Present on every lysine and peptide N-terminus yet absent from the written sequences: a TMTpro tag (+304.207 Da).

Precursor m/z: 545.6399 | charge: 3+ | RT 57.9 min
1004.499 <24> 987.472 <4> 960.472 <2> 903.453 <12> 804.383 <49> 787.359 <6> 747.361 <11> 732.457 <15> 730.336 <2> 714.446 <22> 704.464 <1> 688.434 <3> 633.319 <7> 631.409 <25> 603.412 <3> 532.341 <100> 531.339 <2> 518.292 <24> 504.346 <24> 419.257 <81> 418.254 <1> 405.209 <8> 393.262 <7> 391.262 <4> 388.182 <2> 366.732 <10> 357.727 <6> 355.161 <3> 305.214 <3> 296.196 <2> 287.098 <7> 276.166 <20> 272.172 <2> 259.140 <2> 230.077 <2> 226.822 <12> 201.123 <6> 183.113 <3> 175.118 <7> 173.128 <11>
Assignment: NIVTVGNDIETR (firm, 99%)
Formula: C63[13C]7H120N18[15N]2O24
Calculated mass: 1633.8960 Da
Bond coverage: 11 of 11
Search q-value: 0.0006
Observed mass: 1633.898 Da
Order not fixed by the main ion series: none
Fragment ions: 173.128: internal VT-28; 175.118: y1; 183.113: internal VT-18; 201.123: internal VT; 230.077: internal ND; 259.140: y2-17; 276.166: y2; 287.098: internal GND; 305.214: whole tag; 388.182: y3-17; 391.262: a1; 405.209: y3; 419.257: b1; 504.346: a2; 518.292: y4; 532.341: b2; 603.412: a3; 631.409: b3; 633.319: y5; 704.464: a4; 714.446: b4-18; 730.336: y6-17; 732.457: b4; 747.361: y6; 787.359: y7-17; 804.383: y7; 903.453: y8; 987.472: y9-17; 1004.499: y9

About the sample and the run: The proteins were cleaved with trypsin. Instrument | Orbitrap Fusion Lumos.